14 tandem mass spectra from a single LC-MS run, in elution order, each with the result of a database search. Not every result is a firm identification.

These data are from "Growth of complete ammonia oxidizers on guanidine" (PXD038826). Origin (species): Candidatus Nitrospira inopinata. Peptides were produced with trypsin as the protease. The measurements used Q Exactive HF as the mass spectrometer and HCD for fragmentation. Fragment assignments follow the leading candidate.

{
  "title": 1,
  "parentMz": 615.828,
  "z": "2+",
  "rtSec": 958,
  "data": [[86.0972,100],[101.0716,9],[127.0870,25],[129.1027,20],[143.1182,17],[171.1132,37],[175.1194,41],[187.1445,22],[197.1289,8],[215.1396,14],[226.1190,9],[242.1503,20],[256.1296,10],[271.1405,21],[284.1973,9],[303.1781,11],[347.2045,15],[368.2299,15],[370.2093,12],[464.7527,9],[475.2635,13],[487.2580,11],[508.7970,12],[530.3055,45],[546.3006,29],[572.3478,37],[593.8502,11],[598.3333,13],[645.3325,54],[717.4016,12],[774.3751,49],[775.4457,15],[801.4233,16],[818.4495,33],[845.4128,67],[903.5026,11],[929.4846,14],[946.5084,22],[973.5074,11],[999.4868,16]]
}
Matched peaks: 175.1194: y1 +R, 303.1781: y3 +GA, 530.3055: y6 +GGI, 645.3325: y7 +D, 774.3751: y8 +E, 845.4128: y9 +A, 215.1396: b2 +IT, 999.4868: y10-NH3, 197.1289: b2-H2O, 368.2299: b3-H2O, 187.1445: a2, 143.1182: int. GI-CO, 171.1132: int. GI, 242.1503: int. IGA, 86.0972: imm L/I
Rank 1: ITK[Carbamyl]AEDGGIGAR
Est. probability: 75%
Other possibilities: [Carbamyl]-ITKAEDGGIGAR (15%)
The fragments leave the site open.

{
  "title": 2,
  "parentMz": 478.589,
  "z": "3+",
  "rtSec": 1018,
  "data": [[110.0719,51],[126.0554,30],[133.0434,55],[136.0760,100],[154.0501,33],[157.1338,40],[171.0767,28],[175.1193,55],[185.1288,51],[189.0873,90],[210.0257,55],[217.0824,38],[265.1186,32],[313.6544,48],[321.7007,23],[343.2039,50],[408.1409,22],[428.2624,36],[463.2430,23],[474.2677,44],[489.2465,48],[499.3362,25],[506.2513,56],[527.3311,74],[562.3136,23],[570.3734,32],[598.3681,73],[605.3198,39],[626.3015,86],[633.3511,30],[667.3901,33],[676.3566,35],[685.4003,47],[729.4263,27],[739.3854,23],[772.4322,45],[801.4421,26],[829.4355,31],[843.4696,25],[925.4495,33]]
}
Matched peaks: 175.1193: y1 +R, 506.2513: y3 +C[Carbamidomethyl]K[Carbamyl], 605.3198: y4 +V, 676.3566: y5 +A, 428.2624: b4, 527.3311: b5 +V, 598.3681: b6 +A, 829.4355: b8 +C[Carbamidomethyl]A, 499.3362: a5, 570.3734: a6, 801.4421: a8, 133.0434: imm C(cam)
Rank 1: RLGTVAC[Carbamidomethyl]AVC[Carbamidomethyl]K[Carbamyl]R
Est. probability: 90%

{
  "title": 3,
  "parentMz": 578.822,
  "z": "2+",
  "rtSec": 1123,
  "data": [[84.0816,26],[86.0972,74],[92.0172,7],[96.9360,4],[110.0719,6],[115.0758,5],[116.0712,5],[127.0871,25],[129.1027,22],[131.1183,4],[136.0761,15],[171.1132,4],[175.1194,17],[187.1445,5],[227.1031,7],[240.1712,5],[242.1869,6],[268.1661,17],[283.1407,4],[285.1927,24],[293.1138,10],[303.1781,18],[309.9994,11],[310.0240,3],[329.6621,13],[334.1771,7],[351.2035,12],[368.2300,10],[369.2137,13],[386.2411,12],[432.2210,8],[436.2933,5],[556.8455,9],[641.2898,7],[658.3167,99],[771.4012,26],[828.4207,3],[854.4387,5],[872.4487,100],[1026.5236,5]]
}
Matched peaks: 175.1194: y1 +R, 303.1781: y2 +Q, 432.2210: y3 +E, 658.3167: y5 +PE, 329.6621: y5²⁺, 771.4012: y6 +L, 872.4487: y7 +T, 285.1927: b2 +IK[Carbamyl], 386.2411: b3 +T, 641.2898: y5-NH3, 854.4387: y7-H2O, 1026.5236: y8-NH3, 268.1661: b2-NH3, 368.2300: b3-H2O, 369.2137: b3-NH3, 227.1031: int. PE, 86.0972: imm L/I
Rank 1: IK[Carbamyl]TLPEEQR
Est. probability: 80%
Other possibilities: [Carbamyl]-IKTLPEEQR (10%)
The fragments leave the site open.

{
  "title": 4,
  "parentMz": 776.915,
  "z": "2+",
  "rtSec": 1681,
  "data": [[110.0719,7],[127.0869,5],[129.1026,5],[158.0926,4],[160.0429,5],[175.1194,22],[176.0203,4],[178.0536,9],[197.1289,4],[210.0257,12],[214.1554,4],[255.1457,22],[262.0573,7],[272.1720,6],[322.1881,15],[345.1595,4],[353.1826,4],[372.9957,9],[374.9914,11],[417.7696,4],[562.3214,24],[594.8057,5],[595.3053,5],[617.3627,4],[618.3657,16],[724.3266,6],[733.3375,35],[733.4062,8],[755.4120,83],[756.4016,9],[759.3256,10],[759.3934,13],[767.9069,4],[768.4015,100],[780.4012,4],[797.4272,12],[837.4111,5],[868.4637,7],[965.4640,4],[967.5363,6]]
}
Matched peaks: 175.1194: y1 +R, 797.4272: y8, 868.4637: y9 +A, 967.5363: y10 +V, 562.3214: y11²⁺ +R, 756.4016: b7, 158.0926: y1-NH3, 780.4012: y8-NH3, 767.9069: parent-H2O²⁺, 768.4015: parent-NH3²⁺
Rank 1: [Carbamyl]-SALDRVAPPAQATGR
Est. probability: 30%
Other possibilities: another sequence or form (70%)

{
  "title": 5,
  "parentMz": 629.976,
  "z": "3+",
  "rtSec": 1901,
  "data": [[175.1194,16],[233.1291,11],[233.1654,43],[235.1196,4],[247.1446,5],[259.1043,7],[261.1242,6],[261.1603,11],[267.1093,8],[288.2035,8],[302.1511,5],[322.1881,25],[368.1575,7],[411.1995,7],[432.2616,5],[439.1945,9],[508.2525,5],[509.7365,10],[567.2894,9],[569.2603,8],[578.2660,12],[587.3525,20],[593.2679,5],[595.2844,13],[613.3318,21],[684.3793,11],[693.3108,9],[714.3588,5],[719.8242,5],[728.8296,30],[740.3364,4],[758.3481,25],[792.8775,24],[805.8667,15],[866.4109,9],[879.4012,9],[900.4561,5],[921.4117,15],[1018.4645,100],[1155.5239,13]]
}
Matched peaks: 175.1194: y1 +R, 322.1881: y2 +F, 508.2525: y4 +GE, 595.2844: y5 +S, 758.3481: y6 +Y, 921.4117: y7 +Y, 1018.4645: y8 +P, 509.7365: y8²⁺, 1155.5239: y9 +H, 578.2660: y9²⁺, 693.3108: y11²⁺ +TE, 728.8296: y12²⁺ +A, 792.8775: y13²⁺ +K, 866.4109: y14²⁺ +F, 432.2616: b3 +[Carbamyl]-IFK, 740.3364: y6-H2O, 569.2603: y9-H2O²⁺, 719.8242: y12-H2O²⁺, 233.1291: int. PY-CO, 235.1196: int. HP, 261.1242: int. PY, 267.1093: int. EH, 368.1575: int. TEH, 439.1945: int. ATEH
Rank 1: [Carbamyl]-IFKATEHPYYSGEFR
Est. probability: 75%
Other possibilities: IFK[Carbamyl]ATEHPYYSGEFR (15%)
The fragments leave the site open.

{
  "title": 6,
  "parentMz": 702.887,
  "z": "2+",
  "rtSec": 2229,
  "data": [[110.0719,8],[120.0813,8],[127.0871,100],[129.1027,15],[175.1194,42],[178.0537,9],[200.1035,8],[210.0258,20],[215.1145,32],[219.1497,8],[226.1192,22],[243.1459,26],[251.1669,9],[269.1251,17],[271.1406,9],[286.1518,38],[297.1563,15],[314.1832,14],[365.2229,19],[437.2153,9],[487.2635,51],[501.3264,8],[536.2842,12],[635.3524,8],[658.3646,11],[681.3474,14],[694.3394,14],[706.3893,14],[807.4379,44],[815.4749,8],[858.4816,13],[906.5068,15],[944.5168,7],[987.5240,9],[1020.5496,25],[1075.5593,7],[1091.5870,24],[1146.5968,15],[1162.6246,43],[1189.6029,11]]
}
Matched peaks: 175.1194: y1 +R, 437.2153: y3 +FD, 536.2842: y4 +V, 635.3524: y5 +V, 706.3893: y6 +A, 807.4379: y7 +T, 906.5068: y8 +V, 1020.5496: y9 +N, 1091.5870: y10 +A, 1162.6246: y11 +A, 243.1459: b2 +AK[Carbamyl], 314.1832: b3 +A, 658.3646: y12-H2O²⁺, 226.1192: b2-NH3, 297.1563: b3-NH3, 120.0813: imm F
Rank 1: AK[Carbamyl]AANVTAVVFDR
Est. probability: 60%
Other possibilities: [Carbamyl]-AKAANVTAVVFDR (30%)
The fragments leave the site open.

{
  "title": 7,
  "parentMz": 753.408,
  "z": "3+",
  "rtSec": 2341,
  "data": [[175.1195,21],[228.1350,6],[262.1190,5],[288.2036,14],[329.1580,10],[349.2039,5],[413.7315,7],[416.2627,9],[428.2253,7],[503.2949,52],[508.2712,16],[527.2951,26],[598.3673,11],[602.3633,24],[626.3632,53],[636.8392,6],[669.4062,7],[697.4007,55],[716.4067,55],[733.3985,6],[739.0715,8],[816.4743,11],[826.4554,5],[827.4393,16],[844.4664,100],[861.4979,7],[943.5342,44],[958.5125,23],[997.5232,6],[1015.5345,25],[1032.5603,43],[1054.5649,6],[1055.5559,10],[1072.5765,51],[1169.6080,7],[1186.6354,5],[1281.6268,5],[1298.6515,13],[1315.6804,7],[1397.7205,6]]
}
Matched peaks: 175.1195: y1 +R, 288.2036: y2 +L, 416.2627: y3 +Q, 503.2949: y4 +S, 602.3633: y5 +V, 716.4067: y6 +N, 943.5342: y8 +VQ, 1072.5765: y9 +E, 329.1580: b3 +RGD, 428.2253: b4 +V, 527.2951: b5 +V, 626.3632: b6 +V, 697.4007: b7 +A, 349.2039: b7²⁺, 844.4664: b8 +F, 958.5125: b9 +N, 1015.5345: b10 +G, 508.2712: b10²⁺, 1186.6354: b11 +K[Carbamyl], 1315.6804: b12 +E, 1054.5649: y9-H2O, 1055.5559: y9-NH3, 826.4554: b8-H2O, 827.4393: b8-NH3, 413.7315: b8-H2O²⁺, 997.5232: b10-H2O, 1169.6080: b11-NH3, 1298.6515: b12-NH3, 1397.7205: b13-NH3, 598.3673: a6, 669.4062: a7, 816.4743: a8, 228.1350: int. VQ, 262.1190: int. FN
Rank 1: RGDVVVAFNGK[Carbamyl]EVQNVSQLR
Est. probability: 90%

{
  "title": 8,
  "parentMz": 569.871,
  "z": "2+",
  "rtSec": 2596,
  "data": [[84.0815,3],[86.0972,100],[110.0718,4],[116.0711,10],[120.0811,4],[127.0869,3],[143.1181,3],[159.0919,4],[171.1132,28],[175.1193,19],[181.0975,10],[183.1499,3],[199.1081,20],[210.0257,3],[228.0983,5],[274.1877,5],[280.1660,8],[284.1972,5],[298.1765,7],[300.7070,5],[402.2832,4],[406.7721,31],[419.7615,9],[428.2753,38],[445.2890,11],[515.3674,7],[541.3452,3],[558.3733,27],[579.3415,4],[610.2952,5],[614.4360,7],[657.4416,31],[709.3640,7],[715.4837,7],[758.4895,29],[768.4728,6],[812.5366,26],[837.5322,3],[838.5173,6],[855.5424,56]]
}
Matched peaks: 175.1193: y1 +R, 274.1877: y2 +V, 445.2890: y3 +K[Carbamyl], 558.3733: y4 +I, 657.4416: y5 +V, 758.4895: y6 +T, 855.5424: y7 +P, 428.2753: y7²⁺, 171.1132: b2 +LG, 284.1972: b3 +L, 541.3452: y4-NH3, 837.5322: y7-H2O, 838.5173: y7-NH3, 419.7615: y7-NH3²⁺, 143.1181: a2, 181.0975: int. PT-H2O, 199.1081: int. PT, 280.1660: int. PTV-H2O, 298.1765: int. PTV, 86.0972: imm L/I
Rank 1: LGLPTVIK[Carbamyl]VR
Est. probability: 90%

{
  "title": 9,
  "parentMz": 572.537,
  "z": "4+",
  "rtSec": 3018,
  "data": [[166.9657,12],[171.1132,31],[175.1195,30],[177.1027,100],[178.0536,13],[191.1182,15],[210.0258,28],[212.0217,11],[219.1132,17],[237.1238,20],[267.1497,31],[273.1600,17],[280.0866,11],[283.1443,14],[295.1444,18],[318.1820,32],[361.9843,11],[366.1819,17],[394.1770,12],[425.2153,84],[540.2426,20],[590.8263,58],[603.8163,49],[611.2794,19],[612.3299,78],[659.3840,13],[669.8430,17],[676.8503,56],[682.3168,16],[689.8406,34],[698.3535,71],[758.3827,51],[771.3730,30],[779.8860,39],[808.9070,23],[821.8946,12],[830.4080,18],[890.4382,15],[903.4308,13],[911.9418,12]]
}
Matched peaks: 175.1195: y1 +R, 425.2153: y3 +YS, 540.2426: y4 +D, 611.2794: y5 +A, 682.3168: y6 +A, 612.3299: y10²⁺, 669.8430: y11²⁺ +D, 698.3535: y12²⁺ +G, 779.8860: y13²⁺ +Y, 830.4080: y14²⁺ +T, 911.9418: y15²⁺ +Y, 171.1132: b2 +VA, 318.1820: b3 +F, 603.8163: y10-NH3²⁺, 689.8406: y12-NH3²⁺, 771.3730: y13-NH3²⁺, 821.8946: y14-NH3²⁺, 903.4308: y15-NH3²⁺, 191.1182: int. AF-CO, 219.1132: int. AF, 267.1497: int. FF-CO, 295.1444: int. FF, 366.1819: int. AFF
Rank 1: VAFFYTYGDLRTK[Carbamyl]AADYSR
Est. probability: 85%
Other possibilities: another sequence or form (15%)

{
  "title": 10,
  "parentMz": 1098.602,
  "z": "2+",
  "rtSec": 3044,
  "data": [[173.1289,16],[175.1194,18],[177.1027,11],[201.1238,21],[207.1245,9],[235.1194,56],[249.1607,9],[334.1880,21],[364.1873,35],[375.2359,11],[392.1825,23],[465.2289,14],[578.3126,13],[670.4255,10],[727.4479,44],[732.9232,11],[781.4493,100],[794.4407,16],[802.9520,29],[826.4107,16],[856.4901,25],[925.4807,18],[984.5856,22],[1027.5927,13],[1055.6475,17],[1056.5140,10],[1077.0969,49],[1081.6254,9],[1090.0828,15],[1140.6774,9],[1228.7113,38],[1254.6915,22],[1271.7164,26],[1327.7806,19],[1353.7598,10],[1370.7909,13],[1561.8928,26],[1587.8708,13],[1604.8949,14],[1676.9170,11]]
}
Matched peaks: 175.1194: y1 +R, 375.2359: y3 +TV, 670.4255: y6 +PVV, 727.4479: y7 +G, 856.4901: y8 +E, 1027.5927: y9 +K[Carbamyl], 1140.6774: y10 +I, 1271.7164: y11 +M, 1370.7909: y12 +V, 1604.8949: y14 +PH, 802.9520: y14²⁺, 201.1238: b2 +SI, 364.1873: b3 +Y, 826.4107: b7, 925.4807: b8 +V, 1056.5140: b9 +M, 1254.6915: y11-NH3, 1353.7598: y12-NH3, 1587.8708: y14-NH3, 794.4407: y14-NH3²⁺, 173.1289: a2, 1090.0828: parent-NH3²⁺, 207.1245: int. PH-CO, 235.1194: int. PH, 334.1880: int. PHV, 392.1825: int. YID, 465.2289: int. PHVM, 578.3126: int. PHVMI
Rank 1: SIYIDPHVMIK[Carbamyl]EGPVVTVR
Est. probability: 85%
Other possibilities: another sequence or form (15%)

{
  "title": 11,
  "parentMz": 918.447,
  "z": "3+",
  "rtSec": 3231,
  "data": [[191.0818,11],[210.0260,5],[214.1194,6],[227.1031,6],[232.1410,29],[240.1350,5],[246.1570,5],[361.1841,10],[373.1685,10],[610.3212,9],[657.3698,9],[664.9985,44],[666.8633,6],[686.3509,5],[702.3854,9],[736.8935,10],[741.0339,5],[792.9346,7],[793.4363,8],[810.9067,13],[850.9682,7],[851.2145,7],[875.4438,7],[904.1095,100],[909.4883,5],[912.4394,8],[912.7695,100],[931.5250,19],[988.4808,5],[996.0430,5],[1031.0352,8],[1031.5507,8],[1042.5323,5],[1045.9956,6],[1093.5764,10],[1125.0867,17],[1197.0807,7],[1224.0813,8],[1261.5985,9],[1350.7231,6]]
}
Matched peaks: 232.1410: y2 +GR, 361.1841: y3 +E, 810.9067: y14²⁺, 191.0818: b1 +[Carbamyl]-F, 1197.0807: b20²⁺, 1261.5985: b21²⁺ +E, 988.4808: y17-NH3²⁺, 1045.9956: y18-NH3²⁺, 1224.0813: y21-NH3²⁺, 912.4394: parent-H2O³⁺, 912.7695: parent-NH3³⁺
Rank 1: [Carbamyl]-FVNELDTRDVVSSSIIREC[Carbamidomethyl]EEGR
Est. probability: 35%
Other possibilities: another sequence or form (65%)

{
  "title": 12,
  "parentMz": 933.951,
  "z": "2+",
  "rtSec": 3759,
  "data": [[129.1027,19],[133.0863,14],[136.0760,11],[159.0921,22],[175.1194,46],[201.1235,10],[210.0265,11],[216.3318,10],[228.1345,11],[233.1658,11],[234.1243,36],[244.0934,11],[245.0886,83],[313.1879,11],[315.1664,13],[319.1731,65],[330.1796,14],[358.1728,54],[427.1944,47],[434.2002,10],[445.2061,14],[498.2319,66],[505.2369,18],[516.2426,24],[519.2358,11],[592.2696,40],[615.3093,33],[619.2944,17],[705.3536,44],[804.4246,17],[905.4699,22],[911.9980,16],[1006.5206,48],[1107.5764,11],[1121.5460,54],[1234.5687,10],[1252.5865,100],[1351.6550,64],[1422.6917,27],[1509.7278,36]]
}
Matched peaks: 175.1194: y1 +R, 319.1731: y3 +GS, 434.2002: y4 +D, 505.2369: y5 +A, 592.2696: y6 +S, 705.3536: y7 +L, 804.4246: y8 +V, 905.4699: y9 +T, 1006.5206: y10 +T, 1121.5460: y11 +D, 1252.5865: y12 +M, 1351.6550: y13 +V, 1422.6917: y14 +A, 1509.7278: y15 +S, 245.0886: b3 +[Carbamyl]-SGG, 358.1728: b4 +L, 445.2061: b5 +S, 516.2426: b6 +A, 615.3093: b7 +V, 1234.5687: y12-H2O, 427.1944: b5-H2O, 498.2319: b6-H2O, 330.1796: a4, 201.1235: int. LS, 228.1345: int. GGL, 244.0934: int. ADG, 315.1664: int. GGLS
Rank 1: [Carbamyl]-SGGLSAVMDTTVLSADGSR
Est. probability: 85%
Other possibilities: another sequence or form (15%)

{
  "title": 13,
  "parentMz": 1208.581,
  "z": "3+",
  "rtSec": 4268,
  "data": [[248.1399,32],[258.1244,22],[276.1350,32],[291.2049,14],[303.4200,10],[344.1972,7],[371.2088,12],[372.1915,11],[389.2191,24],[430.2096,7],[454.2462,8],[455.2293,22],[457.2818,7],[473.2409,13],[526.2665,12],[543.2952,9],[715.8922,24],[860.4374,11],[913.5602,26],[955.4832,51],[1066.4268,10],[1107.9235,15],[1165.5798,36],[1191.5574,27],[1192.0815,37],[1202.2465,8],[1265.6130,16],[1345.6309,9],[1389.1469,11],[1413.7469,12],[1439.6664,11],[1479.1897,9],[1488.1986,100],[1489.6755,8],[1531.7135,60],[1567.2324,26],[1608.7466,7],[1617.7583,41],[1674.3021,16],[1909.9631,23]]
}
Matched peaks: 913.5602: y7, 457.2818: y7²⁺, 715.8922: y12²⁺, 1909.9631: y16, 955.4832: y16²⁺, 1192.0815: y20²⁺, 1265.6130: y21²⁺ +F, 1345.6309: y22²⁺ +C[Carbamidomethyl], 1389.1469: y23²⁺ +S, 1439.6664: y24²⁺ +T, 1488.1986: y25²⁺ +P, 1531.7135: y26²⁺ +S, 1567.2324: y27²⁺ +A, 1617.7583: y28²⁺ +T, 1674.3021: y29²⁺ +I, 276.1350: b2 +QF, 389.2191: b3 +I, 1413.7469: y12-NH3, 1479.1897: y25-H2O²⁺, 1608.7466: y28-H2O²⁺, 258.1244: b2-H2O, 371.2088: b3-H2O, 372.1915: b3-NH3, 473.2409: b4-NH3, 543.2952: b5-H2O, 248.1399: a2, 1202.2465: parent-H2O³⁺
Rank 1: QFITASPTSC[Carbamidomethyl]FPNFDAC[Carbamidomethyl]FTPFASDLEILNRR isolated at M+1
Est. probability: 90%

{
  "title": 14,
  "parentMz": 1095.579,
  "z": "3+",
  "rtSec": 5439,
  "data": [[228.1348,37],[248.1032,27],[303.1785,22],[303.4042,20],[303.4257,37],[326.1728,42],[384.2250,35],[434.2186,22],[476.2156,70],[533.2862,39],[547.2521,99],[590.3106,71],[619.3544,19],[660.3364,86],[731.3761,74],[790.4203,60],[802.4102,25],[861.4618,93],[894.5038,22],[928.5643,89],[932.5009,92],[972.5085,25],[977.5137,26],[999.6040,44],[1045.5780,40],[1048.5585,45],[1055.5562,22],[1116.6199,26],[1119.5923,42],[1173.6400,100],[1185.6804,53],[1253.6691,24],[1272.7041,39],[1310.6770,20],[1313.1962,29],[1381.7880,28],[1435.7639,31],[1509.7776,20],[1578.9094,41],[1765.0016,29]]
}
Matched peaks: 303.1785: y3 +GAR, 434.2186: y4 +M, 533.2862: y5 +V, 590.3106: y6 +G, 790.4203: y8 +SL, 861.4618: y9 +A, 932.5009: y10 +A, 1045.5780: y11 +L, 1116.6199: y12 +A, 1173.6400: y13 +G, 1272.7041: y14 +V, 1435.7639: y15 +Y, 1313.1962: y29²⁺, 248.1032: b2 +[Carbamyl]-GF, 476.2156: b4 +LD, 547.2521: b5 +A, 660.3364: b6 +I, 731.3761: b7 +A, 802.4102: b8 +A, 1055.5562: b10 +PR, 1253.6691: b12 +PT, 228.1348: int. VGA
Rank 1: [Carbamyl]-GFLDAIAAPRPTPGGGSVAAYVGALAASLGVMGAR
Est. probability: 90%